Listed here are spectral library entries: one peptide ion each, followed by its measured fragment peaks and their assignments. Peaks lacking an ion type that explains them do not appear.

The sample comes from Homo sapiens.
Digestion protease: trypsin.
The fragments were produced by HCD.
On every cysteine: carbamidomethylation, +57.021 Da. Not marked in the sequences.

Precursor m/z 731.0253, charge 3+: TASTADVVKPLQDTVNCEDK
m/z 101.072 I 2378 imm Q
m/z 102.056 I 698 imm E
m/z 129.103 I 7058 y1-H2O
m/z 130.087 I 1046 y1-NH3
m/z 145.098 I 9999 a2
m/z 147.113 I 1700 y1
m/z 161.093 I 691 int. ST-CO
m/z 171.077 I 1540 int. ST-H2O
m/z 173.093 I 7373 b2
m/z 173.129 I 653 int. TV-CO
m/z 189.088 I 1076 int. ST
m/z 201.124 I 894 int. TV
m/z 215.103 I 1324 int. DV
m/z 228.172 I 791 int. VK
m/z 242.114 I 1819 b3-H2O
m/z 260.125 I 1052 b3
m/z 262.141 I 817 y2
m/z 286.140 I 1533 int. ADV
m/z 288.118 I 705 int. TAD
m/z 343.163 I 948 b4-H2O
m/z 375.151 I 860 int. STAD
m/z 387.188 I 760 int. TADV
m/z 659.800 I 1462 y11++
m/z 665.257 I 1007 y5
m/z 723.851 I 2724 y12++
m/z 773.385 I 1124 y13++
m/z 822.915 I 931 y14++
m/z 865.375 I 1050 y7
m/z 880.431 I 2992 y15++
m/z 915.951 I 3280 y16++
m/z 966.471 I 1222 y17++
m/z 980.406 I 1560 y8
m/z 1009.991 I 5167 y18++
m/z 1045.519 I 679 y19++
m/z 1318.594 I 5243 y11
Confidence: 0.99

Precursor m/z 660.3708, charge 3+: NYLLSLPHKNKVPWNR
m/z 110.072 I 1219 imm H
m/z 136.076 I 5781 imm Y
m/z 173.128 I 823 int. LS-CO
m/z 175.119 I 1332 y1
m/z 201.124 I 1479 int. LS
m/z 235.119 I 2035 int. PH
m/z 250.119 I 9999 a2
m/z 278.114 I 4355 b2
m/z 296.197 I 917 int. LLS-H2O
m/z 314.207 I 851 int. LLS
m/z 363.213 I 1097 int. PHK
m/z 373.187 I 482 b3-H2O
m/z 391.198 I 4536 b3
m/z 555.270 I 813 y4-NH3
m/z 572.294 I 8471 y4
m/z 589.831 I 1128 y9++
m/z 638.357 I 5756 y10++
m/z 671.360 I 2123 y5
m/z 694.894 I 812 y11++
m/z 695.398 I 844 b12-H2O++
m/z 738.415 I 3154 y12++
m/z 786.440 I 903 y13-NH3++
m/z 794.956 I 4414 y13++
m/z 799.453 I 1073 y6
m/z 851.500 I 4321 y14++
m/z 913.498 I 3012 y7
m/z 938.520 I 473 b8
m/z 1041.599 I 1949 y8
m/z 1178.650 I 851 y9
m/z 1275.711 I 1601 y10
Confidence: 0.99

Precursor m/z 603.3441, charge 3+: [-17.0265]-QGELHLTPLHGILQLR
m/z 175.119 I 1478 y1
m/z 223.155 I 728 int. LH-CO
m/z 251.151 I 974 int. LH
m/z 405.224 I 760 int. PLHG
m/z 418.758 I 4819 y7++
m/z 520.251 I 1993 a5
m/z 523.827 I 1692 y9++
m/z 529.346 I 1798 y4
m/z 548.245 I 3086 b5
m/z 555.291 I 1326 b10++
m/z 574.352 I 1661 y10++
m/z 583.801 I 1503 b11++
m/z 597.671 I 584 precursor-NH3+++
m/z 630.891 I 1000 y11++
m/z 633.336 I 614 a6
m/z 642.431 I 1600 y5
m/z 661.329 I 1949 b6
m/z 699.450 I 9999 y6
m/z 744.366 I 1687 b7-H2O
m/z 762.377 I 4631 b7
m/z 836.516 I 2345 y7
m/z 859.436 I 490 b8
m/z 972.514 I 3752 b9
m/z 1046.648 I 715 y9
Confidence: 0.99

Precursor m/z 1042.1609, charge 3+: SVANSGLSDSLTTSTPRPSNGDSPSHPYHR
m/z 159.113 I 5305 a2
m/z 175.119 I 1605 y1
m/z 186.088 I 1232 int. AN
m/z 187.108 I 4275 b2
m/z 202.082 I 1158 int. NS
m/z 258.144 I 1383 b3
m/z 273.119 I 1329 int. ANS
m/z 372.188 I 1384 b4
m/z 442.193 I 488 b5-NH3
m/z 459.221 I 1654 b5
m/z 490.738 I 1470 y8++
m/z 498.232 I 495 b6-H2O
m/z 572.293 I 2096 y4
m/z 611.316 I 558 b7-H2O
m/z 612.303 I 727 b7-NH3
m/z 852.405 I 2351 y15++
m/z 900.400 I 495 b10-H2O
m/z 902.920 I 1258 y16++
m/z 903.428 I 1959 y16++ isotope
m/z 946.438 I 2301 y17++
m/z 980.126 I 1366 y28+++
m/z 980.468 I 7571 y8
m/z 996.957 I 2590 y18++
m/z 1036.486 I 1917 precursor-NH3+++
m/z 1047.494 I 4611 y19++
m/z 1104.028 I 1888 y20++
m/z 1147.546 I 5009 y21++
m/z 1148.051 I 7804 y21++ isotope
m/z 1205.068 I 4431 y22++
m/z 1240.077 I 1459 y23-NH3++
m/z 1248.585 I 9999 y23++
m/z 1305.124 I 1998 y24++
m/z 1325.616 I 569 b27++
m/z 1333.640 I 5660 y25++
m/z 1368.634 I 542 y26-NH3++
m/z 1377.146 I 3761 y26++
m/z 1377.656 I 7326 y26++ isotope
m/z 1434.174 I 1653 y27++
m/z 1434.673 I 3192 y27++ isotope
m/z 1461.172 I 573 y28-NH3++
m/z 1469.687 I 2014 y28++
Confidence: 0.99